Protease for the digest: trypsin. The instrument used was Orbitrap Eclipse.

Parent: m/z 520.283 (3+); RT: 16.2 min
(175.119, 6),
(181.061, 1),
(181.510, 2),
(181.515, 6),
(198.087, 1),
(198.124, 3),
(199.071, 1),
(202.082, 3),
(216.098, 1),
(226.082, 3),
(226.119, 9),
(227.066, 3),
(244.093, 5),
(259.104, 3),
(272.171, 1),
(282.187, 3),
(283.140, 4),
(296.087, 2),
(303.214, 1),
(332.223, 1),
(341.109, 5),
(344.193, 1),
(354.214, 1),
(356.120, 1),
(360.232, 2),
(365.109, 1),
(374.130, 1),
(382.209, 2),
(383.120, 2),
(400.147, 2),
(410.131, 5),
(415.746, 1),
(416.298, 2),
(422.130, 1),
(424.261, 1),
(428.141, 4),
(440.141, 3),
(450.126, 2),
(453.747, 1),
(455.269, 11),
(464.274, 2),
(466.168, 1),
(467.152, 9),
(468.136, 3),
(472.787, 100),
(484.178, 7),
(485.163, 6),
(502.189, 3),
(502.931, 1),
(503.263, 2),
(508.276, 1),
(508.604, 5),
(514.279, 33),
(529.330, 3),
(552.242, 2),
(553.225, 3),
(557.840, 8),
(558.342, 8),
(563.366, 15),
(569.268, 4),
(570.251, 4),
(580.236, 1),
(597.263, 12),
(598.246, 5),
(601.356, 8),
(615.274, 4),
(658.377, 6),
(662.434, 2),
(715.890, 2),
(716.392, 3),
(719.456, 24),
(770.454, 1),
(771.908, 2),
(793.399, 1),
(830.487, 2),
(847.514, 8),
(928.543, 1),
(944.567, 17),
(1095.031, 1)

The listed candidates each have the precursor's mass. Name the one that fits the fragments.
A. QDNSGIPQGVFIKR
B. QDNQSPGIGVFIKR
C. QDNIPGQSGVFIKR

Candidate A: QDNSGIPQGVFIKR. Matched fragment ions of the b and y series: 20 for A, 12 for B and 12 for C.

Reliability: 0.99
Peak assignments: 175.12 is y1 +R, 303.21 is y2 +K, 416.30 is y3 +I, 563.37 is y4 +F, 282.19 is y4 2+, 662.43 is y5 +V, 719.46 is y6 +G, 360.23 is y6 2+, 847.51 is y7 +Q, 424.26 is y7 2+, 944.57 is y8 +P, 472.79 is y8 2+, 529.33 is y9 2+ +I, 557.84 is y10 2+ +G, 601.36 is y11 2+ +S, 658.38 is y12 2+ +N, 715.89 is y13 2+ +D, 244.09 is b2 +QD, 502.19 is b5 +NSG, 615.27 is b6 +I, 830.49 is y7-NH3, 415.75 is y7-NH3 2+, 464.27 is y8-NH3 2+, 226.08 is b2-H2O, 227.07 is b2-NH3, 341.11 is b3-NH3, 428.14 is b4-NH3, 484.18 is b5-H2O, 485.16 is b5-NH3, 597.26 is b6-H2O, 598.25 is b6-NH3, 216.10 is a2, 514.28 is precursor-H2O 3+, 198.12 is internal-PQ-CO, 202.08 is internal-NS, 226.12 is internal-PQ, 259.10 is internal-NSG, 283.14 is internal-PQG, 374.13 is internal-DNSG, 382.21 is internal-PQGV, 558.34 is y10 2+ 13C, 716.39 is y13 2+ 13C